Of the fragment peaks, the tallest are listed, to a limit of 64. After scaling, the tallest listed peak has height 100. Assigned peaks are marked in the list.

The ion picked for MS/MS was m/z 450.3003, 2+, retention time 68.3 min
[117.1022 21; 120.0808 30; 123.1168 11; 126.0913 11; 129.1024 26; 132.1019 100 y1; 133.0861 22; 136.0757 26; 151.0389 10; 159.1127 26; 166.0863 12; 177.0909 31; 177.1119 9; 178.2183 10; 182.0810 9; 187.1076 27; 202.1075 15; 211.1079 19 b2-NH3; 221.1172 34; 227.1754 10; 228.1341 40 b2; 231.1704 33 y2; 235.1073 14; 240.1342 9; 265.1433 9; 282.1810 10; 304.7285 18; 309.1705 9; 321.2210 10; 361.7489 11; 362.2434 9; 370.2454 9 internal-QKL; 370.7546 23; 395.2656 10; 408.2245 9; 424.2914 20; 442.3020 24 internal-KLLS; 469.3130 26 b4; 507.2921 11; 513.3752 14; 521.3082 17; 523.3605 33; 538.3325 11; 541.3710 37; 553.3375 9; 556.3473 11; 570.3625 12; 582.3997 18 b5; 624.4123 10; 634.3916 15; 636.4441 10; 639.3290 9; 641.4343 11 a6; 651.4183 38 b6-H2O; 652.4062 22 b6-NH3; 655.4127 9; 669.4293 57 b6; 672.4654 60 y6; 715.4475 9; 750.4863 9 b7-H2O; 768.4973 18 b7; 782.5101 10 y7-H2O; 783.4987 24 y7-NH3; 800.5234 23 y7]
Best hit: VQKLLSVL
Certainty: tentative, 50%
Also possible: VQKLSLVL [tentative, 45%]
More than one sequence is compatible with the scan.

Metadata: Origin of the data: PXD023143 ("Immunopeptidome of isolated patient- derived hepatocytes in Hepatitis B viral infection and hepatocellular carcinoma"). Derived from Homo sapiens. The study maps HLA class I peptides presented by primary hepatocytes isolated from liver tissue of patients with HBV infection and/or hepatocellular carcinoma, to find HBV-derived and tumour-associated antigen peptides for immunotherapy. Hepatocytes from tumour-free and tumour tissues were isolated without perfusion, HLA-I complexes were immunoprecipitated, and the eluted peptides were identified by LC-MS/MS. Conditions of this sample: extract: HLA-I bound peptides (immunoprecipitation). Keep in mind that nobody digested this sample with a protease before measuring it. Setup: Orbitrap Fusion Lumos, HCD.